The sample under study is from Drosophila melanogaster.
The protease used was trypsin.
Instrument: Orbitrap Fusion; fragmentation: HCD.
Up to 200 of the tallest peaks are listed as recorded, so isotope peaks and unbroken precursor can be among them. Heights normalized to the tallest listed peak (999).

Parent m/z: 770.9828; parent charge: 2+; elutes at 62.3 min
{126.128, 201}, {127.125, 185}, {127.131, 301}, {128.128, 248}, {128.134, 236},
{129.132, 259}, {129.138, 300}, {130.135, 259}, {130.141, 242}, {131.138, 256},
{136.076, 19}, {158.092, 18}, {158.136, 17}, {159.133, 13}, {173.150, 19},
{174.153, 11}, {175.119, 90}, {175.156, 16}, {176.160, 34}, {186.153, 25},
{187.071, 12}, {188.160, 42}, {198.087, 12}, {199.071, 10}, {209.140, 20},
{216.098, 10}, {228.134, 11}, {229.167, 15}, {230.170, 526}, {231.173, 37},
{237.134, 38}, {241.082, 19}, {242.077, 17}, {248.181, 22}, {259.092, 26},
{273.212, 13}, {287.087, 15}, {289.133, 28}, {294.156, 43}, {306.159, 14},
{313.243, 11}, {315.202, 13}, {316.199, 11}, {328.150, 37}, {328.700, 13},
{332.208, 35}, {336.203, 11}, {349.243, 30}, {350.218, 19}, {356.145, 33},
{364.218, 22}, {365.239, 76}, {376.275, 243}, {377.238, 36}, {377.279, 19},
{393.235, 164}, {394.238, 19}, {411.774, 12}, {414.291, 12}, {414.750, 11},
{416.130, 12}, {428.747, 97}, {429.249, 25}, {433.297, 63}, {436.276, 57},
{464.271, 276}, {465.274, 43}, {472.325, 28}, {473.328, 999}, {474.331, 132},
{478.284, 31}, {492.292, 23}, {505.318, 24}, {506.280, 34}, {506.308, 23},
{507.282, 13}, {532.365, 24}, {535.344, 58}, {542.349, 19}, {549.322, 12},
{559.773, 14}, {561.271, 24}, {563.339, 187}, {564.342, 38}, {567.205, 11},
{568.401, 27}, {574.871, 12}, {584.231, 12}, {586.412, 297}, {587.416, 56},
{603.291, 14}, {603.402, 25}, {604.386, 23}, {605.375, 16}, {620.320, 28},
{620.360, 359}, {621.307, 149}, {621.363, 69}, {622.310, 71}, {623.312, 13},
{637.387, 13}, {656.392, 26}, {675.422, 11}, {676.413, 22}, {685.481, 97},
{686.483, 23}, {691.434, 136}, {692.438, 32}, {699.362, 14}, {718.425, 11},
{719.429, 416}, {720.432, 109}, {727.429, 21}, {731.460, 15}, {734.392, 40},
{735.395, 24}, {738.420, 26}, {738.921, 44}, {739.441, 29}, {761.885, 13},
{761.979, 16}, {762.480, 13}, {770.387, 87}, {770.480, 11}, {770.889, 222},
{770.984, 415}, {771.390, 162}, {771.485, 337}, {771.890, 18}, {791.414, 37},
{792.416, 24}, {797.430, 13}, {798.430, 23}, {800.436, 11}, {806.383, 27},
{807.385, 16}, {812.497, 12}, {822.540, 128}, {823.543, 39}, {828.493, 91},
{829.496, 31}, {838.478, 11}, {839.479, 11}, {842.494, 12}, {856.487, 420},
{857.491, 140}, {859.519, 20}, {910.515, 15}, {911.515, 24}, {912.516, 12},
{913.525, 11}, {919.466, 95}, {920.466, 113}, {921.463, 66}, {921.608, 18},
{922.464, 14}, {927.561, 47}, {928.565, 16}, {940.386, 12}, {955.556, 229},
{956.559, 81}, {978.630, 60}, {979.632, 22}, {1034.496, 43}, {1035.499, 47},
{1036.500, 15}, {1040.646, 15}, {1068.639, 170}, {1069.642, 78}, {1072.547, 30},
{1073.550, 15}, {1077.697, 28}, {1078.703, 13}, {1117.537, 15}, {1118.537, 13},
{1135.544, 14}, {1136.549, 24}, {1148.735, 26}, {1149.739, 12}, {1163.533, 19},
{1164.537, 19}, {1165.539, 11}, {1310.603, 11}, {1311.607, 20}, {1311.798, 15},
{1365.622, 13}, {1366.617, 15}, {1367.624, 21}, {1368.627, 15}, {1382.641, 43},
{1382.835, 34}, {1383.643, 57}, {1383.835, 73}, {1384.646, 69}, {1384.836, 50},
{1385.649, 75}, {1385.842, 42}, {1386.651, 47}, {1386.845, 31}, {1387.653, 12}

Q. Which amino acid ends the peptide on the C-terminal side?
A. Residue: lysine (K).

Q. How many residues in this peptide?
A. 10 amino acid residues.

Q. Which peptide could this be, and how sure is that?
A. [TMT6plex]-YAVGVHVLPK[TMT6plex]
Confidence: 99%

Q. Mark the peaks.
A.
y(2): 473.33
whole tag: 230.17
b(6): 856.49
b(5): 719.43
precursor(2+): 770.98
b(4): 620.36
precursor(2+) 13C: 771.49
reporter ion: 127.13
reporter ion: 129.14
y(3): 586.41
b(2): 464.27
reporter ion: 129.13
reporter ion: 130.14
reporter ion: 131.14
reporter ion: 128.13
y(1): 376.28
reporter ion: 130.14
reporter ion: 128.13
b(7): 955.56
reporter ion: 126.13
b(3): 563.34
reporter ion: 127.13
b(8): 1068.64
b(1): 393.24
b(6) 13C: 857.49
a(5): 691.43
y(2) 13C: 474.33
y(5): 822.54
b(5) 13C: 720.43
b(6)(2+): 428.75
y(4): 685.48
a(6): 828.49
b(7) 13C: 956.56
b(8) 13C: 1069.64
a(1): 365.24
b(4) 13C: 621.36
y(7): 978.63
a(3): 535.34
a(2): 436.28
y(3) 13C: 587.42
a(7): 927.56
internal GVH: 294.16
b(2) 13C: 465.27
y(5) 13C: 823.54
b(3) 13C: 564.34
internal VH: 237.13
whole tag 13C: 231.17
a(5) 13C: 692.44
b(7)(2+): 478.28
a(6) 13C: 829.50
y(8): 1077.70
y(3)-H2O: 568.40
y(9): 1148.74
b(6)(2+) 13C: 429.25
y(4) 13C: 686.48
y(7) 13C: 979.63
internal VH-CO: 209.14
y(1) 13C: 377.28
internal HVL: 350.22
b(1) 13C: 394.24
imm. Y: 136.08
y(6): 921.61
a(7) 13C: 928.57
precursor-H2O(2+): 761.98
a(8): 1040.65
y(8) 13C: 1078.70
precursor-H2O(2+) 13C: 762.48
y(9) 13C: 1149.74
y(5)(2+): 411.77
y(9)(2+): 574.87
b(6)-H2O: 838.48
b(6)-H2O 13C: 839.48
internal AVG: 228.13
internal VHV: 336.20